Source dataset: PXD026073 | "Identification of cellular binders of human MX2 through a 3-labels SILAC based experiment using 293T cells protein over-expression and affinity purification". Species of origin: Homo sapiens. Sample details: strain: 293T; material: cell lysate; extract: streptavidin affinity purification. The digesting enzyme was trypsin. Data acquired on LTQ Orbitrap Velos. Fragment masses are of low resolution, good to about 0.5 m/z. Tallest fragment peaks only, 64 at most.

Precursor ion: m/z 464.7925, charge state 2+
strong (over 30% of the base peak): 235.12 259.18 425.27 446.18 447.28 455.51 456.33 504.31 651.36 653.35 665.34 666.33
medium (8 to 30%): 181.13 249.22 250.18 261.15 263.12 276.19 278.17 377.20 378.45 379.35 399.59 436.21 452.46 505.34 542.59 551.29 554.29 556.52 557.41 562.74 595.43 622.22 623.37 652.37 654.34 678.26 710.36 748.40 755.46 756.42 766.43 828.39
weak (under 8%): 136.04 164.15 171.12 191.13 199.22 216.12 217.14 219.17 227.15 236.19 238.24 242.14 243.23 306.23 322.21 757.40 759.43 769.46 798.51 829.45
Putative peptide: LR(+6.02)VEFPR(+6.02) (99%)
Modifications: a heavy SILAC label on R2 and a heavy SILAC label on R7; Formula: C30[13C]12H69N13O10; Theoretical neutral mass: 927.5693 Da; Precursor error: +1.2 ppm; Matched intensity: 40%; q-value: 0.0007; Measured neutral mass: 927.570 Da; Residues the ladder does not order: L1-R2
Interpreted peaks: 455.51 is precursor-H2O(2+) | 425.27 is y3 | 504.31 is b4 | 653.35 is y5 | 651.36 is b5 | 259.18 is b2-NH3 | 554.29 is y4 | 652.37 is b5 M+1 | 261.15 is y2-NH3 | 654.34 is y5 M+1 | 278.17 is y2 | 276.19 is b2 | 181.13 is y1 | 748.40 is b6 | 505.34 is b4 M+1 | 798.51 is y6-NH3 | 164.15 is y1-NH3